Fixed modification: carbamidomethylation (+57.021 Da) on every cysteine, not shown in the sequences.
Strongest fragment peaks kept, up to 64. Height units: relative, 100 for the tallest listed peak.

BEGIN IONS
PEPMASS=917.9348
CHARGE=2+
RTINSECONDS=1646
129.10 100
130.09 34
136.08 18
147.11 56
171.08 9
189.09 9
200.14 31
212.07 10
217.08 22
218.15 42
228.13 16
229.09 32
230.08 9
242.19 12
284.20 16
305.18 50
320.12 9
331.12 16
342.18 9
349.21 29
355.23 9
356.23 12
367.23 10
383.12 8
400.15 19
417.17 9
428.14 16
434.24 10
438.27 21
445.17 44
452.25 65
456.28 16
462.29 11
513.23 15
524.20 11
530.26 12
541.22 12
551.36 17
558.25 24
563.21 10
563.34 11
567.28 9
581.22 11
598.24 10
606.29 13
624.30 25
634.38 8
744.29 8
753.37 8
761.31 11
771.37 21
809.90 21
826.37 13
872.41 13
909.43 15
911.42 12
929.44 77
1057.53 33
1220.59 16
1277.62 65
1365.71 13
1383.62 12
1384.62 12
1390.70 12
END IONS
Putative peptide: TDNNLGYKGTFGDFSAK
Est. probability: 99%
PTMs: none; Molecular formula: C81H119N21O28; Calculated monoisotopic mass: 1833.8533 Da; Mass error: +0.9 ppm; Matched intensity: 76%; Cleavages seen: 15 of 16; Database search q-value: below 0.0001; Species: Aliivibrio salmonicida; Observed mass: 1833.855 Da; Order taken from the database: T1-D2
Assignments: y1 (147.11); y2 (218.15); y3 (305.18); y4 (452.25); y5 (567.28); y6 (624.30); y7 (771.37); y8 (872.41); y9 (929.44); y10 (1057.53); y11 (1220.59); y12 (1277.62); y13 (1390.70); y15 2+ (809.90); b2 (217.08); b3 (331.12); b4 (445.17); b5 (558.25); b11 2+ (606.29); b13 (1383.62); y1-H2O (129.10); y1-NH3 (130.09); y2-H2O (200.14); y4-H2O (434.24); y9-H2O (911.42); b4-NH3 (428.14); b5-NH3 (541.22); b6-NH3 (598.24); b7-NH3 (761.31); a2 (189.09); a4 (417.17); a5 (530.26); int NL (228.13); int NN (229.09); int DN (230.08); int FGD (320.12); int NNL (342.18); immonium Y (136.08); b13 isotope (1384.62)

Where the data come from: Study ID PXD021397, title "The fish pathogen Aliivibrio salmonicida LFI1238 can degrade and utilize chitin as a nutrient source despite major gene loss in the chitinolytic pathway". The sample originates from Aliivibrio salmonicida LFI1238. Conditions of this sample: strain: LFI1238; medium: minimal medium with 1% beta-chitin as sole carbon source; time: mid-exponential phase. Digest: trypsin. Which instrument and fragmentation? Q Exactive and HCD.